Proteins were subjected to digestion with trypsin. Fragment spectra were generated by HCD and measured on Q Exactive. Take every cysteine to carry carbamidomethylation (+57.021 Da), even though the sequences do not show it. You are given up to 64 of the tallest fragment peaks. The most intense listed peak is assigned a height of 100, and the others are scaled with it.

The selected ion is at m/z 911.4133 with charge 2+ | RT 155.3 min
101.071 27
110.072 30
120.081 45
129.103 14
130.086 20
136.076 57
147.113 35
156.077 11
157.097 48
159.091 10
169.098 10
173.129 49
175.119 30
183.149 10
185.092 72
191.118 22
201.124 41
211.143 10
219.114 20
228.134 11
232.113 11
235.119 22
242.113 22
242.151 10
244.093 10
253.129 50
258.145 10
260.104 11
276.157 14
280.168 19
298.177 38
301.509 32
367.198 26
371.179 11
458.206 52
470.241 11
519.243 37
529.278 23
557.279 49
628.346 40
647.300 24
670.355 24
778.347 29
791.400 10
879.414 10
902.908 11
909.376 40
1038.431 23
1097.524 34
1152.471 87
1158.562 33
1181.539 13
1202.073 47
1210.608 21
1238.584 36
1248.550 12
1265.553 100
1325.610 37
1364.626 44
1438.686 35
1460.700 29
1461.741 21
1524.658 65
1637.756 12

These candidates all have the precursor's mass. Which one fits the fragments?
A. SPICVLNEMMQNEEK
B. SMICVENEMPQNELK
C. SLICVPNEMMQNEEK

A
Matched b and y ions per candidate: 17 for A, 1 for B and 10 for C.

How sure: very high, 99%
Annotated peaks: 101.071 immonium Q, 129.103 y1-H2O, 130.086 y1-NH3, 147.113 y1, 157.097 a2, 183.149 internal PI-CO, 185.092 b2, 211.143 internal PI, 228.134 internal LN, 244.093 internal NE, 258.145 y2-H2O, 276.157 y2, 280.168 b3-H2O, 298.177 b3, 371.179 internal PIC, 458.206 b4, 470.241 internal PICV, 519.243 y4, 557.279 b5, 647.300 y5, 670.355 b6, 778.347 y6, 902.908 parent-NH3++, 909.376 y7, 1038.431 y8, 1152.471 y9, 1265.553 y10, 1364.626 y11, 1524.658 y12, 1637.756 y13